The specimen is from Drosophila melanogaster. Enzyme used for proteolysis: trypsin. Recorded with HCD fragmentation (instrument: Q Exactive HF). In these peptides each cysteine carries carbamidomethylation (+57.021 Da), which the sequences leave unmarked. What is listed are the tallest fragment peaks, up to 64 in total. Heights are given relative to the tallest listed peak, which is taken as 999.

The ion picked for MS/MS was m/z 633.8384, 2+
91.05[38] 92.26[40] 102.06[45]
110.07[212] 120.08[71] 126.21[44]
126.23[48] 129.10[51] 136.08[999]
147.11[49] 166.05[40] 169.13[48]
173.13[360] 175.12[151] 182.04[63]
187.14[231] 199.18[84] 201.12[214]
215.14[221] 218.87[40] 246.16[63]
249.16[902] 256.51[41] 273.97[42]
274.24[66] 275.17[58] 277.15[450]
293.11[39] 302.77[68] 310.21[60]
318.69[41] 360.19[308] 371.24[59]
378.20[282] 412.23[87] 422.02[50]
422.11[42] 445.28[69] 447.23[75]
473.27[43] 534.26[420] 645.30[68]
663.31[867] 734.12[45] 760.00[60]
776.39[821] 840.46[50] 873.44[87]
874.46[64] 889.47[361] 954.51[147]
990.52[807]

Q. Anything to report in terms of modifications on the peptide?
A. No.

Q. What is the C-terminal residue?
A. R, arginine.

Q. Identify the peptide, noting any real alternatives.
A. YLTLLESSNAR - secure, 99%

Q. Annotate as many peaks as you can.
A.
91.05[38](none) 92.26[40](none) 102.06[45](imm(E))
110.07[212](none) 120.08[71](none) 126.21[44](none)
126.23[48](none) 129.10[51](none) 136.08[999](imm(Y))
147.11[49](none) 166.05[40](none) 169.13[48](none)
173.13[360](none) 175.12[151](y1) 182.04[63](none)
187.14[231](int LT-CO) 199.18[84](none) 201.12[214](none)
215.14[221](int LT) 218.87[40](none) 246.16[63](y2)
249.16[902](a2) 256.51[41](none) 273.97[42](none)
274.24[66](none) 275.17[58](none) 277.15[450](b2)
293.11[39](none) 302.77[68](none) 310.21[60](none)
318.69[41](none) 360.19[308](b3-H2O) 371.24[59](none)
378.20[282](b3) 412.23[87](none) 422.02[50](none)
422.11[42](none) 445.28[69](none) 447.23[75](y4)
473.27[43](b4-H2O) 534.26[420](y5) 645.30[68](y6-H2O)
663.31[867](y6) 734.12[45](none) 760.00[60](none)
776.39[821](y7) 840.46[50](none) 873.44[87](none)
874.46[64](none) 889.47[361](y8) 954.51[147](none)
990.52[807](y9)
Probable co-eluting peptide: SLLNDITVHAGK [z=2] - y1 147.11, b2 201.12, y3 275.17, y4 412.23, y8 840.46, y9 954.51